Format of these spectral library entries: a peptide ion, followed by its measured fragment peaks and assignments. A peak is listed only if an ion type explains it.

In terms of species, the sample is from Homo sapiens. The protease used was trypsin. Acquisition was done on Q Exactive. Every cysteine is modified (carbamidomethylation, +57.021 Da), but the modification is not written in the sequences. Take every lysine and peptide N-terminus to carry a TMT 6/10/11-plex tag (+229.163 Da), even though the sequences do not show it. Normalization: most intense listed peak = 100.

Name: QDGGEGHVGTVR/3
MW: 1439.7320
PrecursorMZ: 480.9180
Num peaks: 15
101.071 18 imm(Q)
110.071 100 imm(H)
112.087 13 imm(R-NH3)
158.092 29 y1-NH3
175.119 74 y1
230.170 88 tag ion
358.228 10 b1
432.256 49 y4
473.255 17 b2
531.325 39 y5
587.299 23 b4
650.372 55 y6-H2O
688.346 16 a5
716.341 31 b5
773.363 49 b6
Certainty: 0.99

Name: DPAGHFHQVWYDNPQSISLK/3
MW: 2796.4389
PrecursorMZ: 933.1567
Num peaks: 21
110.071 94 imm(H)
230.170 100 tag ion
266.124 14 HQ internal
313.151 8 PQS internal
345.197 56 b1
354.187 26 b5^2
376.275 53 y1
427.720 9 b6^2
496.251 34 b7^2
510.245 11 PAGHF internal
570.308 37 b4
576.392 34 y3
609.817 15 b9^2
689.476 9 y4
707.368 58 b5
776.509 16 y5
826.442 19 a6
854.437 51 b6
991.497 14 b7
1001.616 14 y7
1119.553 33 b8
Certainty: 0.99

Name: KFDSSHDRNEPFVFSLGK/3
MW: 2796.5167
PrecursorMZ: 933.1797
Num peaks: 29
110.071 14 imm(H)
120.081 10 imm(F)
217.134 13 PF-CO internal
230.170 100 tag ion
245.129 19 PF internal
344.197 8 PFV internal
376.276 17 y1
400.194 4 RNE internal
433.299 28 y2
512.297 4 b5^2
546.383 12 y3
559.436 12 a1
587.430 19 b1
633.416 18 y4
638.343 17 b7^2
707.877 4 b8-NH3^2
734.498 4 b2
764.905 7 b9-NH3^2
780.484 18 y5
849.528 46 b3
879.554 7 y6
959.995 5 b12^2
995.600 4 a5
1023.589 6 b5
1123.681 9 y8
1275.687 11 b7
1646.869 6 a10
1657.841 4 b10-NH3
1674.869 4 b10
Certainty: 0.99